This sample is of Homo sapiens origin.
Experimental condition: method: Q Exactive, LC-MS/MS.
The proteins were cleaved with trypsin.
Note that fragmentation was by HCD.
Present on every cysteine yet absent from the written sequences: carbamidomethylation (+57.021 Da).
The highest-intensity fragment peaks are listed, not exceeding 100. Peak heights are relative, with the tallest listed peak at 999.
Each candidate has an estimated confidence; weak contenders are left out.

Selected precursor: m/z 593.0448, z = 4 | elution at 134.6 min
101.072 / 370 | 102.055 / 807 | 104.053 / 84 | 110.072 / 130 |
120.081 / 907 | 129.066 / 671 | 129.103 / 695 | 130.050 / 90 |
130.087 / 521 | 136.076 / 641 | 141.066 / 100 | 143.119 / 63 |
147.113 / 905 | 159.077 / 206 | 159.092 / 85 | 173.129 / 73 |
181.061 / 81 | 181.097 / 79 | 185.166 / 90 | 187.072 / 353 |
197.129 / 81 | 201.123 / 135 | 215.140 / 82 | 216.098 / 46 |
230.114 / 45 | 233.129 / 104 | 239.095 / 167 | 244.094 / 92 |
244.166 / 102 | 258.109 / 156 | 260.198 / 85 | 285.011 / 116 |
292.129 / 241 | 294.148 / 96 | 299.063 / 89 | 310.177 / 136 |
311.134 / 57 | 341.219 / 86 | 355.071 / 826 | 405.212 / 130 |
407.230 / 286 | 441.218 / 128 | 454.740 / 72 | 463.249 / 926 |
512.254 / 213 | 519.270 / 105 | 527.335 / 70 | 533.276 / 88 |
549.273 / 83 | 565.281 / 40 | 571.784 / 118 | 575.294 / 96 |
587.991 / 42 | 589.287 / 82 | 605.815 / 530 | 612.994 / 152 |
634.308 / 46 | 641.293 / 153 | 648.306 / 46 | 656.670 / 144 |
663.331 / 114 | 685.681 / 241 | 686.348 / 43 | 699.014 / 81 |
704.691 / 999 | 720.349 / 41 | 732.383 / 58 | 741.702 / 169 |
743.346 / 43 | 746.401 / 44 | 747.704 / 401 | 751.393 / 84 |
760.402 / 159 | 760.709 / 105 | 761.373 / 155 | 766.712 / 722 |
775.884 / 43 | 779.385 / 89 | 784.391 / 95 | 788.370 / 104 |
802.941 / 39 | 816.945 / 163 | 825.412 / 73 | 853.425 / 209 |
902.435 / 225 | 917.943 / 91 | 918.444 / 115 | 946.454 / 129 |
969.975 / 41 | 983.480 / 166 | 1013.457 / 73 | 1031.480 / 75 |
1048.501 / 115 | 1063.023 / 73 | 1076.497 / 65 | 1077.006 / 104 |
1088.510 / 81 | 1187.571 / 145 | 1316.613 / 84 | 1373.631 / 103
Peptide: AGEGSMLRLEDLGDQRYAPYK
Reliability: 0.99
Formula: C102H161N29O34S
Theoretical neutral mass: 2368.1481 Da
Precursor mass error: +0.8 ppm
Cleavages seen: 16 of 20
Neutral mass: 2368.150 Da
Residues the ladder does not order: L9-E10, G13-D14, Q15-Y17
Marked peaks: 101.072: a2 | 102.055: imm E | 104.053: imm M | 129.066: b2 | 129.103: y1-H2O | 130.087: y1-NH3 | 136.076: imm Y | 147.113: y1 | 159.077: GE-CO internal | 187.072: GE internal | 216.098: DQ-CO internal | 230.114: a3 | 244.094: DQ internal | 258.109: b3 | 310.177: y2 | 407.230: y3 | 454.740: y7-NH3++ | 463.249: y7++ | 512.254: y8-NH3++ | 519.270: QRYA internal | 549.273: y9++ | 575.294: y14+++ | 605.815: y10++ | 612.994: y15+++ | 656.670: y16+++ | 663.331: y11++ | 685.681: y17+++ | 704.691: y18+++ | 747.704: y19+++ | 766.712: y20+++ | 775.884: y13-NH3++ | 784.391: y13++ | 946.454: b17++